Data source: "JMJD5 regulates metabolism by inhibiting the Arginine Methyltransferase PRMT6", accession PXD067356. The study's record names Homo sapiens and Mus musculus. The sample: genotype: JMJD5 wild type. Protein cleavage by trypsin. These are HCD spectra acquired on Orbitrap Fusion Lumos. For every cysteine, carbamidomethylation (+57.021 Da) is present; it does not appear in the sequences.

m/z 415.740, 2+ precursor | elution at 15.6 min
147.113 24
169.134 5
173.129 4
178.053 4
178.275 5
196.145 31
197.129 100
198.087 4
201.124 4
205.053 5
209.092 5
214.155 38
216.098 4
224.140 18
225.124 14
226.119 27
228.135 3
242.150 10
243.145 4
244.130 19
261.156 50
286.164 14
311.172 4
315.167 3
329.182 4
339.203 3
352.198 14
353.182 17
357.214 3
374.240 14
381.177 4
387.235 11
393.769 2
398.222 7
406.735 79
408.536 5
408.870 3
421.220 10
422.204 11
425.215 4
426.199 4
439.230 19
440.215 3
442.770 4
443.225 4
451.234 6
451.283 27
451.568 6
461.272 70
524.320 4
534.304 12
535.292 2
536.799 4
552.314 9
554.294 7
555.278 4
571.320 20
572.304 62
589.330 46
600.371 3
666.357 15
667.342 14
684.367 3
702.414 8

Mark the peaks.
147.113 is y1 +K, 261.156 is y2 +N, 374.240 is y3 +L, 461.272 is y4 +S, 589.330 is y5 +Q, 702.414 is y6 +I, 242.150 is b2 +QI, 684.367 is b6, 243.145 is y2-H2O, 244.130 is y2-NH3, 357.214 is y3-NH3, 571.320 is y5-H2O, 572.304 is y5-NH3, 286.164 is y5-H2O 2+, 224.140 is b2-H2O, 225.124 is b2-NH3, 352.198 is b3-H2O, 353.182 is b3-NH3, 439.230 is b4-H2O, 440.215 is b4-NH3, 552.314 is b5-H2O, 666.357 is b6-H2O, 667.342 is b6-NH3, 214.155 is a2, 406.735 is p-H2O 2+, 173.129 is internal-SL-CO, 198.087 is internal-QS-H2O, 201.124 is internal-SL, 216.098 is internal-QS, 228.135 is internal-LN, 311.172 is internal-IQS-H2O, 315.167 is internal-SLN, 329.182 is internal-IQS, 443.225 is internal-QSLN

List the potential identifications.
QIQSLNK, near certain

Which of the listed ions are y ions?
y1, y2, y3, y4, y5 and y6.